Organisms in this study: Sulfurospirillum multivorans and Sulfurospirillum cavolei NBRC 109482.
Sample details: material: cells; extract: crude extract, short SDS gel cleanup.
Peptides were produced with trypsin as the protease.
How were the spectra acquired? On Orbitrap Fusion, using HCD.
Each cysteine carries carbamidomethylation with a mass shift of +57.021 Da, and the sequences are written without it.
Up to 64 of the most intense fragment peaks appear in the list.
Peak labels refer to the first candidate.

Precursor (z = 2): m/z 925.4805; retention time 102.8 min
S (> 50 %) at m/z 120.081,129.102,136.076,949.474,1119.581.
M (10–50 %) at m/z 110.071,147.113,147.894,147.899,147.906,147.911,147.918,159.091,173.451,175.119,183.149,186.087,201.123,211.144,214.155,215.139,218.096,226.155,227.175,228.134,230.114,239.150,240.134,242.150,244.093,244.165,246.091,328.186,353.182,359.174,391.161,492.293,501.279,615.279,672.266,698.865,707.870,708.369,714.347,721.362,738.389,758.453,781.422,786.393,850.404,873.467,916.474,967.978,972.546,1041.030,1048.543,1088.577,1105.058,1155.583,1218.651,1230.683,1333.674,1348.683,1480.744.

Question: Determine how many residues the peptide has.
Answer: 17 residues long.

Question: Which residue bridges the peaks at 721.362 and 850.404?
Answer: A difference of 129.042 is observed; it matches glutamate (E), residue mass 129.043.

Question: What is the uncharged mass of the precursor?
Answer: 1848.946 Da, from (m/z − 1.00728) × 2.

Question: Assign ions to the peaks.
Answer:
  175.119 y1 +R
  492.293 y4 +VFA
  721.362 y7 +GGD
  850.404 y8 +E
  949.474 y9 +V
  1048.543 y10 +V
  1119.581 y11 +A
  1218.651 y12 +V
  1333.674 y13 +D
  1480.744 y14 +F
  242.150 b2 +QI
  353.182 b3-NH3
  615.279 b5-NH3
  714.347 b6-NH3
  214.155 a2
  916.474 precursor-H2O 2+
  244.093 internal EGG
  328.186 internal VVE
  391.161 internal QFD
  120.081 imm(F)

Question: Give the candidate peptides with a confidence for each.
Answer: QIQFDVAVVEGGDVFAR
Confidence in the match: 99%

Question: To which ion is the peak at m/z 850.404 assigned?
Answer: The peak at m/z 850.404 belongs to y8, i.e. the last 8 residues (EGGDVFAR), charge 1+.

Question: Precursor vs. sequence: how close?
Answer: Calculated m/z: 925.4758; error: +5.1 ppm.